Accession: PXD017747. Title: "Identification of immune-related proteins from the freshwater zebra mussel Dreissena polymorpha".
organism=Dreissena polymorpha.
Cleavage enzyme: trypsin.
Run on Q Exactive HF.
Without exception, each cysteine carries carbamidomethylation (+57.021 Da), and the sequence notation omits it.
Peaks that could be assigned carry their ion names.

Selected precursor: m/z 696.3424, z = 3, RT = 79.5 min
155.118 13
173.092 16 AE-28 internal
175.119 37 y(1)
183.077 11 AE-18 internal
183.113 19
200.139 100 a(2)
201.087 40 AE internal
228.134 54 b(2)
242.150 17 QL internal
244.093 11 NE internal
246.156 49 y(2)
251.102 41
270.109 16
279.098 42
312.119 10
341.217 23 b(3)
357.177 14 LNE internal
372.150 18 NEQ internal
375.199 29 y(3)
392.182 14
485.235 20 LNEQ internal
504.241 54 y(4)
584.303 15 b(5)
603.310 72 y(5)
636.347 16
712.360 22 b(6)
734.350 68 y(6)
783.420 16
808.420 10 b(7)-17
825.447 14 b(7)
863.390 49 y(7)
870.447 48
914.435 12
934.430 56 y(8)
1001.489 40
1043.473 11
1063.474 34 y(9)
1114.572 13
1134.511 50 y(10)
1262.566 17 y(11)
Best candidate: NILNEQLQAEAEMVEEAR [confident]
Calculated monoisotopic mass: 2086.0001 Da
Bonds covered: 15 of 17
Organism: Dreissena polymorpha
Observed mass: 2086.005 Da